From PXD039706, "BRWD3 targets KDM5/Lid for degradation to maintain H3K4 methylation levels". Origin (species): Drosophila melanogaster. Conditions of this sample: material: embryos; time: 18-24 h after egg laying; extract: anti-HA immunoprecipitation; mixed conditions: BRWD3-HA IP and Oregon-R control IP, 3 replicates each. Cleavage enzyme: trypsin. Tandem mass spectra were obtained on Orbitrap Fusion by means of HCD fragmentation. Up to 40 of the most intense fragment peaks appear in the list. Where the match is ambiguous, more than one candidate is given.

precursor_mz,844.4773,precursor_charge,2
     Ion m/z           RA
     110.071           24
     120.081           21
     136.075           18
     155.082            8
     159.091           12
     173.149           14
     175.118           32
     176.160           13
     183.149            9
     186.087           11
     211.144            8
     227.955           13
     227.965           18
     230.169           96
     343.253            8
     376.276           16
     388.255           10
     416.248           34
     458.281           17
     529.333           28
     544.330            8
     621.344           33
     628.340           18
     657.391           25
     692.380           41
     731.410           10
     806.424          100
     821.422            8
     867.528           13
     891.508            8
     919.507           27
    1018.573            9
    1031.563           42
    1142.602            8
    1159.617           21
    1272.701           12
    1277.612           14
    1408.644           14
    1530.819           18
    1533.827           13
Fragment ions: 120.081 is immonium F, 159.091 is immonium W, 175.118 is y1, 230.169 is whole tag, 388.255 is a1, 416.248 is b1, 529.333 is b2, 628.340 is y11-NH3 2+, 657.391 is b3, 821.422 is y7, 867.528 is b5, 1031.563 is y9, 1142.602 is y10-NH3, 1159.617 is y10, 1272.701 is y11
Call: [TMT6plex]-WIQPLLFNANSR
Est. probability: 0.90
Mods: a TMT 6/10/11-plex tag on the N-terminus
Matched intensity: 45%
Bonds covered: 5 of 11
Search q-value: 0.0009
Protein match: Protein purity of essence (poe, Q9VLT5)
Location: 4254-4265
Organism: Drosophila melanogaster
Observed mass: 1686.940 Da